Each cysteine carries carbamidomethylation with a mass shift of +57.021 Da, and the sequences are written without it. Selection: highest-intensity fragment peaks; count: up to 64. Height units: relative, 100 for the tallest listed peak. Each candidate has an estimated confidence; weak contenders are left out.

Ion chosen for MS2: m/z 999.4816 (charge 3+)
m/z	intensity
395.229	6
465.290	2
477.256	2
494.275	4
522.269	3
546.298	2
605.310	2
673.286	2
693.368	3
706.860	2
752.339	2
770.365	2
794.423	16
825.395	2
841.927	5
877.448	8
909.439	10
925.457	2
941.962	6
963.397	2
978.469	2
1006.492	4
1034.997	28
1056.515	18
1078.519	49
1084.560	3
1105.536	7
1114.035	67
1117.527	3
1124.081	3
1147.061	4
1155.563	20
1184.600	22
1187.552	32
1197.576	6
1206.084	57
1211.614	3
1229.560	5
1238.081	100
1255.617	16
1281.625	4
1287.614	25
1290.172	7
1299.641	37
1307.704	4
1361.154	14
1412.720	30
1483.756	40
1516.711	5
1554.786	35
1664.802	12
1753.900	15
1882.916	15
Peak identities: y5 = 546.298, y6 = 693.368, y7 = 794.423, y8 = 909.439, y9 = 1056.515, y10 = 1184.600, y11 = 1299.641, y12 = 1412.720, y12 2+ = 706.860, y13 = 1483.756, y14 = 1554.786, y15 2+ = 841.927, y16 = 1753.900, y16 2+ = 877.448, y17 = 1882.916, y17 2+ = 941.962, y18 2+ = 1006.492, y19 2+ = 1034.997, y20 2+ = 1078.519, y21 2+ = 1114.035, y22 2+ = 1187.552, y23 2+ = 1238.081, y24 2+ = 1287.614, y25 2+ = 1361.154, b5 = 522.269, b7 = 770.365, y11-H2O = 1281.625, y21-NH3 2+ = 1105.536, y23-CH4SO 2+ = 1206.084, y23-NH3 2+ = 1229.560, y24-CH4SO 2+ = 1255.617, b6-H2O = 605.310, b7-H2O = 752.339, a5 = 494.275
Proposed sequence: GFAFVTM(ox)ASGEEAQAAIDKFDTFQVSGR
How sure: 0.90
PTMs: oxidation on M7
Molecular formula: C132H198N34O44S
Precursor mass error: +6.9 ppm
Intensity explained: 88%
Bonds covered: 21 of 27
Measured neutral mass: 2995.423 Da
Order not shown by the fragments: G1-A3, Q24-R28

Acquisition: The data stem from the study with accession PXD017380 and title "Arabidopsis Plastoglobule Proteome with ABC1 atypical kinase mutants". Source species: Arabidopsis thaliana. Conditions of this sample: strain: Col-0; time: 2.5 weeks growth; medium: soil, 16 hour photoperiod. Proteins were cut into peptides with trypsin. Analysis was carried out on Q Exactive.